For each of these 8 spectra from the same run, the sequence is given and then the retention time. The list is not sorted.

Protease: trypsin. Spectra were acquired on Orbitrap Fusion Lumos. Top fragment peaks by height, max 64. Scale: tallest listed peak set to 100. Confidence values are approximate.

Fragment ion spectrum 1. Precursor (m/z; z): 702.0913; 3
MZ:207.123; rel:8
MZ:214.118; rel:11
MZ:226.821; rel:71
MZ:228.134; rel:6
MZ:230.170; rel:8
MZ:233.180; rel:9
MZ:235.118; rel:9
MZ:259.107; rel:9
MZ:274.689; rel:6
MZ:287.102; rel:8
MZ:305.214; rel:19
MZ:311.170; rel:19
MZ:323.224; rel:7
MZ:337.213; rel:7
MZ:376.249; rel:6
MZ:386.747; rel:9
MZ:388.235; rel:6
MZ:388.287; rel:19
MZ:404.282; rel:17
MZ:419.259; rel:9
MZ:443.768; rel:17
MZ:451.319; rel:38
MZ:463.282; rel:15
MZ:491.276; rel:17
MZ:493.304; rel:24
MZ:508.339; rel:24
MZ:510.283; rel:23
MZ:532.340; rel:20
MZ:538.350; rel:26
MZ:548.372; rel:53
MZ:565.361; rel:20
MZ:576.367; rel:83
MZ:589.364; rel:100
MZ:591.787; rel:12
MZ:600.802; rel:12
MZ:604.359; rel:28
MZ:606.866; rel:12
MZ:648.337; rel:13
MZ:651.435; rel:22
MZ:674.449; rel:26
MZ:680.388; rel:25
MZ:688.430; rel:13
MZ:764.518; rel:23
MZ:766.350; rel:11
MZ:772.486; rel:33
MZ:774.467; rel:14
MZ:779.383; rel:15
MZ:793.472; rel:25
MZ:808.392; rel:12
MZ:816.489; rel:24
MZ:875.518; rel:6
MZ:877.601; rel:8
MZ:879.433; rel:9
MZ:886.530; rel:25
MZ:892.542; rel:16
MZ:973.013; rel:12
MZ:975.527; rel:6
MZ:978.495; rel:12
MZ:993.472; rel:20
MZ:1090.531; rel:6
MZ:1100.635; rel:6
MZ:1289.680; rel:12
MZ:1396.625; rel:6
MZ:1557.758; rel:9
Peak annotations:
| m/z | ion |
|---|---|
| 451.32 | y(1) +K(tmtpro) |
| 565.36 | y(2) +N |
| 680.39 | y(3) +N(deam) |
| 793.47 | y(4) +I |
| 892.54 | y(5) +V |
| 376.25 | b(1) +(tmtpro)-A |
| 463.28 | b(2) +S |
| 576.37 | b(3) +L |
| 772.49 | b(5) +PV |
| 886.53 | b(6) +N |
| 875.52 | y(5)-NH3 |
| 548.37 | a(3) |
| 311.17 | internal-PVN |
| 305.21 | tag ion |
Candidate: (tmtpro)-ASLPVNVNIVIN(deam)NK(tmtpro) (95%); or (tmtpro)-ASLPVNVNIVINN(deam)K(tmtpro) (5%)
Retention time: 82.8 min

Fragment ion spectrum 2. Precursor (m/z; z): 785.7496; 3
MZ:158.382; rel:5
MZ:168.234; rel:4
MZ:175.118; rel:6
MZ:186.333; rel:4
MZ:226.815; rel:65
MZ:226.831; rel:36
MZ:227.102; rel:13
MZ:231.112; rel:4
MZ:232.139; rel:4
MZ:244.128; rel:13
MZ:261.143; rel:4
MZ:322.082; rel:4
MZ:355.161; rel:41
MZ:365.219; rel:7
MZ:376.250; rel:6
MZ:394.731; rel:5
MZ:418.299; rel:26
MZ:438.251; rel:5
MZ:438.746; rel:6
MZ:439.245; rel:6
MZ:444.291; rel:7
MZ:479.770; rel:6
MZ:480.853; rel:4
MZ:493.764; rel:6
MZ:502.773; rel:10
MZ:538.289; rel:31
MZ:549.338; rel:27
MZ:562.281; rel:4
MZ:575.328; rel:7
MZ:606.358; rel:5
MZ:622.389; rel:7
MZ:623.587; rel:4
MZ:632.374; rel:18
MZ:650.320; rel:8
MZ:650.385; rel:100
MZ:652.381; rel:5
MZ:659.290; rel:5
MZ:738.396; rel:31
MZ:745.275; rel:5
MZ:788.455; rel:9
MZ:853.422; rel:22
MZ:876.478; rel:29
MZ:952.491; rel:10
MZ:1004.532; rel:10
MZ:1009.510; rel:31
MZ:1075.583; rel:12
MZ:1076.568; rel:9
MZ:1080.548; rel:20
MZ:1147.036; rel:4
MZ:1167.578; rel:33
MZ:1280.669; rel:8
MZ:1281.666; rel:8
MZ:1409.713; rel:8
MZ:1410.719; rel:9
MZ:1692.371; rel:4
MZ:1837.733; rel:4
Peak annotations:
| m/z | ion |
|---|---|
| 175.12 | y(1) +R |
| 232.14 | y(2) +G |
| 444.29 | y(4) +VI |
| 575.33 | y(5) +M |
| 738.40 | y(6) +Y |
| 853.42 | y(7) +D |
| 952.49 | y(8) +V |
| 1009.51 | y(9) +G |
| 1080.55 | y(10) +A |
| 1167.58 | y(11) +S |
| 1280.67 | y(12) +L |
| 418.30 | b(1) +(tmtpro)-I |
| 549.34 | b(2) +M |
| 650.39 | b(3) +T |
| 876.48 | b(5) +PE |
| 1004.53 | b(6) +Q |
| 1075.58 | b(7) +A |
| 632.37 | b(3)-H2O |
| 622.39 | a(3) |
| 227.10 | internal-PE |
| 355.16 | internal-PEQ |
| 1281.67 | y(12) isotope |
Candidate: (tmtpro)-IMTPEQALSAGVDYMVIGR (99%)
Retention time: 91.4 min

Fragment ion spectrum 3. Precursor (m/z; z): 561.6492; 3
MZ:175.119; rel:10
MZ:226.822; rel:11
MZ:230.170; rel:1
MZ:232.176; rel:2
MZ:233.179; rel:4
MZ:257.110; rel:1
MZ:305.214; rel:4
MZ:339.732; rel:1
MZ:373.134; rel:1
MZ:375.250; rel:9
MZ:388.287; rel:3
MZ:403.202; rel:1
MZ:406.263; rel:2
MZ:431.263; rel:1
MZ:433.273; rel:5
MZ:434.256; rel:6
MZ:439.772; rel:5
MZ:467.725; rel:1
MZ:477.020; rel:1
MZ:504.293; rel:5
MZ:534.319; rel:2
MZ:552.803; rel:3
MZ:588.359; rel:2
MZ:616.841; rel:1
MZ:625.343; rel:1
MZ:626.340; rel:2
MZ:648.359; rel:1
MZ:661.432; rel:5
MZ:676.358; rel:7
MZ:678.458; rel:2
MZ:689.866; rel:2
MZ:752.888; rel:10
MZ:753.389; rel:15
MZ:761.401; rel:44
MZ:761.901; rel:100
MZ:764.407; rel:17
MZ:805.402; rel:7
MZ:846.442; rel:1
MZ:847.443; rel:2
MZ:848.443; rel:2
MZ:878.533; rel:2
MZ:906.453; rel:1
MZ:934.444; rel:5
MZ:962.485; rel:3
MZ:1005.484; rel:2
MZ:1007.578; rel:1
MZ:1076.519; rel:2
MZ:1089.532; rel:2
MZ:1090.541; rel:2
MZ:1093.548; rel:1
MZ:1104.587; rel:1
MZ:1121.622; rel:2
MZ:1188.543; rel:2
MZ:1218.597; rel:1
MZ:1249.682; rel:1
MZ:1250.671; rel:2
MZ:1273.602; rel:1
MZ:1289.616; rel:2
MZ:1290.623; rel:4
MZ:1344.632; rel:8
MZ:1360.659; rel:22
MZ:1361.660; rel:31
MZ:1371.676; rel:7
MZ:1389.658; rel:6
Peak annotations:
| m/z | ion |
|---|---|
| 175.12 | y(1) +R |
| 678.46 | y(3) +AK(tmtpro) |
| 339.73 | y(3)++ |
| 375.25 | y(4)++ +A |
| 878.53 | y(5) +E |
| 439.77 | y(5)++ |
| 1007.58 | y(6) +E |
| 504.29 | y(6)++ |
| 1121.62 | y(7) +N |
| 1249.68 | y(8) +Q |
| 625.34 | y(8)++ |
| 434.26 | b(1) +(tmtpro)-Q(deam) |
| 676.36 | b(3) +QN |
| 805.40 | b(4) +E |
| 934.44 | b(5) +E |
| 1005.48 | b(6) +A |
| 1076.52 | b(7) +A |
| 661.43 | y(3)-NH3 |
| 431.26 | y(5)-NH3++ |
| 1104.59 | y(7)-NH3 |
| 552.80 | y(7)-NH3++ |
| 406.26 | a(1) |
| 534.32 | a(2) |
| 648.36 | a(3) |
| 906.45 | a(5) |
| 373.13 | internal-NEE |
| 305.21 | tag ion |
Candidate: (tmtpro)-Q(deam)QNEEAAK(tmtpro)R (90%); or (tmtpro)-QQ(deam)NEEAAK(tmtpro)R (5%)
Retention time: 28.2 min

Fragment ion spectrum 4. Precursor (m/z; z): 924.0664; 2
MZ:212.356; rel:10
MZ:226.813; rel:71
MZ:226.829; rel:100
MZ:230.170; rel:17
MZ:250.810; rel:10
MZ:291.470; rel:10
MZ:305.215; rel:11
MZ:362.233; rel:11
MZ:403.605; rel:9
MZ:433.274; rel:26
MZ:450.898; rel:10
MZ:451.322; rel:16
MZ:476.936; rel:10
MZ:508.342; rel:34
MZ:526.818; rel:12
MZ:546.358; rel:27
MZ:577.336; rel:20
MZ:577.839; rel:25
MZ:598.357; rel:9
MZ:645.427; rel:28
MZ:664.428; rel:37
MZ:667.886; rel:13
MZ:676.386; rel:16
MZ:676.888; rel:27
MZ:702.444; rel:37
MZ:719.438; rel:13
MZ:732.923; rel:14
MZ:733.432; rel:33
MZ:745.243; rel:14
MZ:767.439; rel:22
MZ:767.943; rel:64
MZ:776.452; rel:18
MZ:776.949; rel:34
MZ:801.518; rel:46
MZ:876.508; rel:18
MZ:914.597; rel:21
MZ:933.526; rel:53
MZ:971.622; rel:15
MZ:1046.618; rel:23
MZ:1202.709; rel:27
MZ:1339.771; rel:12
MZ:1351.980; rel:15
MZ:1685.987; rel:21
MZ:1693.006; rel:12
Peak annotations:
| m/z | ion |
|---|---|
| 451.32 | y(1) +K(tmtpro) |
| 508.34 | y(2) +G |
| 664.43 | y(4) +GV |
| 876.51 | y(6) +PN(deam) |
| 933.53 | y(7) +G |
| 1046.62 | y(8) +I |
| 1202.71 | y(10) +GV |
| 362.23 | b(1) +(tmtpro)-G |
| 433.27 | b(2) +A |
| 546.36 | b(3) +I |
| 645.43 | b(4) +V |
| 702.44 | b(5) +G |
| 801.52 | b(6) +V |
| 914.60 | b(7) +I |
| 971.62 | b(8) +G |
| 1339.77 | b(12) |
| 305.22 | tag ion |
Candidate: (tmtpro)-GAIVGVIGPN(deam)GVGK(tmtpro) (98%)
Retention time: 73.6 min

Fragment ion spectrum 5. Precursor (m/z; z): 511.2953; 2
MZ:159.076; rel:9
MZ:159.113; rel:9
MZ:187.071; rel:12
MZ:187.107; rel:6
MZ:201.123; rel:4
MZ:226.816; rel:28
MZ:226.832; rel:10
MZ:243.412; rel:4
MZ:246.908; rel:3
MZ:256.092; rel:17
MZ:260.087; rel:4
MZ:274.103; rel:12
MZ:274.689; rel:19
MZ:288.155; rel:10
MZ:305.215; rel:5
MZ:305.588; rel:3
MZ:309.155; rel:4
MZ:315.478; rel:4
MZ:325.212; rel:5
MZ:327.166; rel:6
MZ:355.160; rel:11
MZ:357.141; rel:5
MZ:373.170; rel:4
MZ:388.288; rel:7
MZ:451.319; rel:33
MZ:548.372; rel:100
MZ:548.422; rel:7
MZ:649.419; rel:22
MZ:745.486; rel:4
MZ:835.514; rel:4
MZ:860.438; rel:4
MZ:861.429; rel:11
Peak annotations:
| m/z | ion |
|---|---|
| 451.32 | y(1) +K(tmtpro) |
| 548.37 | y(2) +P |
| 649.42 | y(3) +T |
| 835.51 | y(5) +SV |
| 187.07 | b(2) +GE |
| 274.10 | b(3) +S |
| 373.17 | b(4) +V |
| 256.09 | b(3)-H2O |
| 355.16 | b(4)-H2O |
| 159.08 | a(2) |
| 159.11 | internal-SV-CO |
| 187.11 | internal-SV |
| 201.12 | internal-VT |
| 288.16 | internal-SVT |
| 305.22 | tag ion |
Candidate: GESVTPK(tmtpro) (99%)
Retention time: 30.5 min

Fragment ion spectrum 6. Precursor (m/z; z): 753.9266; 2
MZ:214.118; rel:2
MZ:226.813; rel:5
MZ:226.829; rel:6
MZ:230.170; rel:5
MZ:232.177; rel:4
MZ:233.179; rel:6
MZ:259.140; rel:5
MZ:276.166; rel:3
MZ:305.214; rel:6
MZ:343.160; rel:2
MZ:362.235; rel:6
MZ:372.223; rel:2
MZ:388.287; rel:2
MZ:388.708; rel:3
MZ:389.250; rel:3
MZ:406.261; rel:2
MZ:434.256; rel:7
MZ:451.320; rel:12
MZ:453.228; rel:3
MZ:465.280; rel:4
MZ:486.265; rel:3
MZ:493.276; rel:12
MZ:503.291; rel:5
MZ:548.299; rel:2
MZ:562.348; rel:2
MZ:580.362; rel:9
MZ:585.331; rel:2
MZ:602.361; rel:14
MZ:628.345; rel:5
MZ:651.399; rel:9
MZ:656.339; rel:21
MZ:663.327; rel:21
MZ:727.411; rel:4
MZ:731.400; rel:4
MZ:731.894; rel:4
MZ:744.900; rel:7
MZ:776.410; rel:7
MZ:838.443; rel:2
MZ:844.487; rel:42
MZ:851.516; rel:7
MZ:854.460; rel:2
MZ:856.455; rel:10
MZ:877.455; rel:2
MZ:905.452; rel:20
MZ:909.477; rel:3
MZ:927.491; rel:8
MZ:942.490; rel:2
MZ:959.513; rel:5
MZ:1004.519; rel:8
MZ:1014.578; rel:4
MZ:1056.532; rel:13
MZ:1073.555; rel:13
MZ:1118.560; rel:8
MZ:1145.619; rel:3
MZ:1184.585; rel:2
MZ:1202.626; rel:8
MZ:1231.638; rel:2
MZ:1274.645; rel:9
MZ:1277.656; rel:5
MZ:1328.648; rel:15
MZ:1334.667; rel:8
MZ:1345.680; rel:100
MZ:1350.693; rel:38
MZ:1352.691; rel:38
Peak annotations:
| m/z | ion |
|---|---|
| 451.32 | y(1) +K(tmtpro) |
| 580.36 | y(2) +Q(deam) |
| 651.40 | y(3) +A |
| 851.52 | y(5) +VT |
| 1014.58 | y(6) +Y |
| 1145.62 | y(7) +M |
| 362.24 | b(1) +(tmtpro)-G |
| 493.28 | b(2) +M |
| 656.34 | b(3) +Y |
| 856.46 | b(5) +VT |
| 927.49 | b(6) +A |
| 1056.53 | b(7) +Q(deam) |
| 562.35 | y(2)-H2O |
| 838.44 | b(5)-H2O |
| 909.48 | b(6)-H2O |
| 465.28 | a(2) |
| 628.35 | a(3) |
| 305.21 | tag ion |
Candidate: (tmtpro)-GMYVTAQ(deam)K(tmtpro) (99%)
Retention time: 55.1 min

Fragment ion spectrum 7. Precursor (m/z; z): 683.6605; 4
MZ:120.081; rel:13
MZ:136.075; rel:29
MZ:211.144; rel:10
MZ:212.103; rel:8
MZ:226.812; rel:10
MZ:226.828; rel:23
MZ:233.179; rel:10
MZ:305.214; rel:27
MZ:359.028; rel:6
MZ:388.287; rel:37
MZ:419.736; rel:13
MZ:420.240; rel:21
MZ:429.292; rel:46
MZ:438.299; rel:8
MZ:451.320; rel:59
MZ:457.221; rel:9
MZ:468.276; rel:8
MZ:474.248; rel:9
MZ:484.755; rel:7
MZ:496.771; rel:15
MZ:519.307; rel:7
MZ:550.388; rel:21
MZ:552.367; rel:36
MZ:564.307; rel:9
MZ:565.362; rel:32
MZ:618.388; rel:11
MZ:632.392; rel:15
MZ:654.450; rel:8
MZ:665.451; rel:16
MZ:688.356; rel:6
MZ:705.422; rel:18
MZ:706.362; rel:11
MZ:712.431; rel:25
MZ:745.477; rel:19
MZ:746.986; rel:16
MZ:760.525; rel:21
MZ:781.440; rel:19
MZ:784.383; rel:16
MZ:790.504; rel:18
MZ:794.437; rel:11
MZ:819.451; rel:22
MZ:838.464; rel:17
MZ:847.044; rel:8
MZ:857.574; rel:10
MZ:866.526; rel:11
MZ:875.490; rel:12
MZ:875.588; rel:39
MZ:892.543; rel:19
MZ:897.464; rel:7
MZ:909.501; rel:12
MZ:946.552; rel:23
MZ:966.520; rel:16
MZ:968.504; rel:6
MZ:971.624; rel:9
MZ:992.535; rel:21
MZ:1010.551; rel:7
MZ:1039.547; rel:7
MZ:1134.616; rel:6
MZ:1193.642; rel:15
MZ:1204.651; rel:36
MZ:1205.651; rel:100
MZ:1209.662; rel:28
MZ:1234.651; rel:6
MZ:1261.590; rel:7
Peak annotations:
| m/z | ion |
|---|---|
| 451.32 | y(1) +K(tmtpro) |
| 552.37 | y(2) +T |
| 665.45 | y(3) +I |
| 875.59 | y(5) +PL |
| 438.30 | y(5)++ |
| 654.45 | y(6)++ +K(tmtpro) |
| 746.99 | y(8)++ +GQ |
| 790.50 | y(9)++ +S |
| 847.04 | y(10)++ +I |
| 784.38 | b(8) |
| 897.46 | b(9) +L |
| 968.50 | b(10) +A |
| 1039.55 | b(11) +A |
| 760.53 | y(4)-H2O |
| 857.57 | y(5)-H2O |
| 429.29 | y(5)-H2O++ |
| 1134.62 | b(12)-H2O |
| 618.39 | internal-GQK(tmtpro) |
| 705.42 | internal-SGQK(tmtpro) |
| 305.21 | tag ion |
Candidate: LLDNAAADLAAISGQK(tmtpro)PLITK(tmtpro) (99%)
Retention time: 83.4 min

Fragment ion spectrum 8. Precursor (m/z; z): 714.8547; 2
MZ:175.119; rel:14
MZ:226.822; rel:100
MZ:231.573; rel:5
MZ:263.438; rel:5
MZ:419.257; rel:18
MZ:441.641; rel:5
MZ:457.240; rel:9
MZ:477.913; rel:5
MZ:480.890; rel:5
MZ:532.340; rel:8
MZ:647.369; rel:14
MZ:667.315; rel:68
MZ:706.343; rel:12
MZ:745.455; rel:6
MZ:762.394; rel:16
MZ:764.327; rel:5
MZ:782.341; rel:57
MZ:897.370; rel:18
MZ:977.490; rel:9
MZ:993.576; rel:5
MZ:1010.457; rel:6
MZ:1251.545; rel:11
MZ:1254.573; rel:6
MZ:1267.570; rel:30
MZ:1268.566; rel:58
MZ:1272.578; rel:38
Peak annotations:
| m/z | ion |
|---|---|
| 175.12 | y(1) +R |
| 667.32 | y(5) |
| 782.34 | y(6) +D |
| 897.37 | y(7) +N(deam) |
| 1010.46 | y(8) +L |
| 419.26 | b(1) +(tmtpro)-N |
| 532.34 | b(2) +L |
| 647.37 | b(3) +N(deam) |
| 762.39 | b(4) +D |
| 977.49 | b(6) +TN |
| 764.33 | y(6)-H2O |
| 706.34 | prec-NH3++ |
Candidate: (tmtpro)-NLN(deam)DTNYNR (99%)
Retention time: 37.8 min